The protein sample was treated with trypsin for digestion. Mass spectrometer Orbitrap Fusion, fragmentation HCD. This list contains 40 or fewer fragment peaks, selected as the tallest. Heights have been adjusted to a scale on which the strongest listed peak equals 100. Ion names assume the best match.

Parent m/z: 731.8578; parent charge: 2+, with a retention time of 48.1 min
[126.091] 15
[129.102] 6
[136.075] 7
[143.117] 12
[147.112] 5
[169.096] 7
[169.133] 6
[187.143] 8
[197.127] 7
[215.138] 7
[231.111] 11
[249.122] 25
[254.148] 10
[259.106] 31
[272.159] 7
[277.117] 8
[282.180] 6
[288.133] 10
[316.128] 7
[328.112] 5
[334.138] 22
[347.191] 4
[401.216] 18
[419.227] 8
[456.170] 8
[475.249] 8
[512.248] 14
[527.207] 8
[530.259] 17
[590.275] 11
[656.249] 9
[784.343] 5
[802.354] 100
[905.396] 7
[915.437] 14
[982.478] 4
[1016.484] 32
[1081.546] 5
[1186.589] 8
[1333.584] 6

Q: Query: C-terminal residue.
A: Lysine, i.e. K.

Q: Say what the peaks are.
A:
y1 +K 147.112
y3 +AE 347.191
y4 +Q 475.249
y5 +D 590.275
y7 +PD 802.354
y8 +I 915.437
y9 +T 1016.484
y11 +GI 1186.589
b2 +EF 277.117
b3 +G 334.138
y1-18 129.102
y7-18 784.343
b2-18 259.106
b3-18 316.128
b5-18 530.259
a2 249.122
internal IT-28 187.143
internal IT-18 197.127
internal IT 215.138
internal GIT-18 254.148
internal GIT 272.159
internal PDD 328.112
internal FGIT 419.227
internal PDDQ 456.170
internal PDDQA 527.207
internal PDDQAE 656.249

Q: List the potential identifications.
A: {"EFGITIPDDQAEK": "confident"}